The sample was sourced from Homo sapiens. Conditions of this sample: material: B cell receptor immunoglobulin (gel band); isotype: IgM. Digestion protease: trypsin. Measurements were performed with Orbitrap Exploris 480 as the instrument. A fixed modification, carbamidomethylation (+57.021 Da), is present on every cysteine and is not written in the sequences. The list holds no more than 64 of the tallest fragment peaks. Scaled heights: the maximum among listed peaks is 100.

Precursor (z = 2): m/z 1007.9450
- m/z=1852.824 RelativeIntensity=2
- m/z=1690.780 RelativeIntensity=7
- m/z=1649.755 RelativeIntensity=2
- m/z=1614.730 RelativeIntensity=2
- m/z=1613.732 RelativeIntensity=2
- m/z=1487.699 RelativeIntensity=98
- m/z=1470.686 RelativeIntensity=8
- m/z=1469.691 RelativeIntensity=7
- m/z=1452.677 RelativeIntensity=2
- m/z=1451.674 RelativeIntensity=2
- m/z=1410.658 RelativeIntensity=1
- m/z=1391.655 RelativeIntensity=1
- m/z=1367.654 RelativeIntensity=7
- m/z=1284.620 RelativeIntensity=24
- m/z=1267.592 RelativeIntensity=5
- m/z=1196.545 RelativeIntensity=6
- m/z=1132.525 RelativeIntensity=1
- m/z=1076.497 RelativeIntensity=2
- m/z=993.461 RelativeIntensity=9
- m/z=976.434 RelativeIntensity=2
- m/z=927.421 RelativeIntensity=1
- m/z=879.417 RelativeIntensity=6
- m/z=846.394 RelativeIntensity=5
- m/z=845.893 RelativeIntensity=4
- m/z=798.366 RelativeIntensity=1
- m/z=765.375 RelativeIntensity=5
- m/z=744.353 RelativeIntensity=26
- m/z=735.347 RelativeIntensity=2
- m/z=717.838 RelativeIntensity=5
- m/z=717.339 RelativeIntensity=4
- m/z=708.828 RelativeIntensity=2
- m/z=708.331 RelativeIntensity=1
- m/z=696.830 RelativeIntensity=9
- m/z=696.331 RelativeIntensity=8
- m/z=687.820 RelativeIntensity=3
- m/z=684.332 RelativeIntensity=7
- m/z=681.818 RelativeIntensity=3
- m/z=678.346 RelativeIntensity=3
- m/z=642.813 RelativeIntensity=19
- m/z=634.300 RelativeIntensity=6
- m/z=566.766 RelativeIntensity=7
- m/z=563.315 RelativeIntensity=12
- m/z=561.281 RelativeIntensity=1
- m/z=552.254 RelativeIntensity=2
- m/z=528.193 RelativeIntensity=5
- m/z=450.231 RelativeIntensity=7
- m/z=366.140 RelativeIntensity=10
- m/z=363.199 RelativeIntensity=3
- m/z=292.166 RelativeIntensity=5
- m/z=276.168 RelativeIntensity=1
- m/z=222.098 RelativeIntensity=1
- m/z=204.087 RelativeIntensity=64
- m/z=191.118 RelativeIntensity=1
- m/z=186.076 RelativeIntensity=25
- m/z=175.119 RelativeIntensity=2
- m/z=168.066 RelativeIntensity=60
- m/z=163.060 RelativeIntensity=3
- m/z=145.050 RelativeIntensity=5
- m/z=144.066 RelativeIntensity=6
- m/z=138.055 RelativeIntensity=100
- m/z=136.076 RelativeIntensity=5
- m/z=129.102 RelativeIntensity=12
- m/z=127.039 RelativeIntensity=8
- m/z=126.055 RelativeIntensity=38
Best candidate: YKN[Glycan:HexNAc2Hex2]NSDISSTR (prob. 90%)
Intensity explained: 74%
Bond coverage: 10 of 10
Peak assignments:
- m/z=1852.824 RelativeIntensity=2 ion=Y3+
- m/z=1690.780 RelativeIntensity=7 ion=Y2+
- m/z=1649.755 RelativeIntensity=2 ion=?
- m/z=1614.730 RelativeIntensity=2 ion=?
- m/z=1613.732 RelativeIntensity=2 ion=?
- m/z=1487.699 RelativeIntensity=98 ion=Y1+
- m/z=1470.686 RelativeIntensity=8 ion=?
- m/z=1469.691 RelativeIntensity=7 ion=?
- m/z=1452.677 RelativeIntensity=2 ion=?
- m/z=1451.674 RelativeIntensity=2 ion=?
- m/z=1410.658 RelativeIntensity=1 ion=?
- m/z=1391.655 RelativeIntensity=1 ion=?
- m/z=1367.654 RelativeIntensity=7 ion=?
- m/z=1284.620 RelativeIntensity=24 ion=Y0+
- m/z=1267.592 RelativeIntensity=5 ion=?
- m/z=1196.545 RelativeIntensity=6 ion=?
- m/z=1132.525 RelativeIntensity=1 ion=?
- m/z=1076.497 RelativeIntensity=2 ion=?
- m/z=993.461 RelativeIntensity=9 ion=y_9+
- m/z=976.434 RelativeIntensity=2 ion=y_9-NH3+
- m/z=927.421 RelativeIntensity=1 ion=?
- m/z=879.417 RelativeIntensity=6 ion=y_8+
- m/z=846.394 RelativeIntensity=5 ion=Y2++ isotope
- m/z=845.893 RelativeIntensity=4 ion=Y2++
- m/z=798.366 RelativeIntensity=1 ion=?
- m/z=765.375 RelativeIntensity=5 ion=y_7+
- m/z=744.353 RelativeIntensity=26 ion=Y1++
- m/z=735.347 RelativeIntensity=2 ion=?
- m/z=717.838 RelativeIntensity=5 ion=?
- m/z=717.339 RelativeIntensity=4 ion=?
- m/z=708.828 RelativeIntensity=2 ion=?
- m/z=708.331 RelativeIntensity=1 ion=?
- m/z=696.830 RelativeIntensity=9 ion=?
- m/z=696.331 RelativeIntensity=8 ion=?
- m/z=687.820 RelativeIntensity=3 ion=?
- m/z=684.332 RelativeIntensity=7 ion=?
- m/z=681.818 RelativeIntensity=3 ion=?
- m/z=678.346 RelativeIntensity=3 ion=y_6+
- m/z=642.813 RelativeIntensity=19 ion=Y0++
- m/z=634.300 RelativeIntensity=6 ion=?
- m/z=566.766 RelativeIntensity=7 ion=?
- m/z=563.315 RelativeIntensity=12 ion=y_5+
- m/z=561.281 RelativeIntensity=1 ion=y_10++
- m/z=552.254 RelativeIntensity=2 ion=?
- m/z=528.193 RelativeIntensity=5 ion=ox Hex2HexNAc
- m/z=450.231 RelativeIntensity=7 ion=y_4+
- m/z=366.140 RelativeIntensity=10 ion=ox HexHexNAc
- m/z=363.199 RelativeIntensity=3 ion=y_3+
- m/z=292.166 RelativeIntensity=5 ion=b_2+
- m/z=276.168 RelativeIntensity=1 ion=y_2+
- m/z=222.098 RelativeIntensity=1 ion=?
- m/z=204.087 RelativeIntensity=64 ion=ox HexNAc
- m/z=191.118 RelativeIntensity=1 ion=?
- m/z=186.076 RelativeIntensity=25 ion=ox HexNAc-H2O
- m/z=175.119 RelativeIntensity=2 ion=y_1+
- m/z=168.066 RelativeIntensity=60 ion=ox HexNAc-2H2O
- m/z=163.060 RelativeIntensity=3 ion=?
- m/z=145.050 RelativeIntensity=5 ion=?
- m/z=144.066 RelativeIntensity=6 ion=ox HexNAc fragment
- m/z=138.055 RelativeIntensity=100 ion=ox HexNAc fragment
- m/z=136.076 RelativeIntensity=5 ion=immonium Y
- m/z=129.102 RelativeIntensity=12 ion=?
- m/z=127.039 RelativeIntensity=8 ion=?
- m/z=126.055 RelativeIntensity=38 ion=?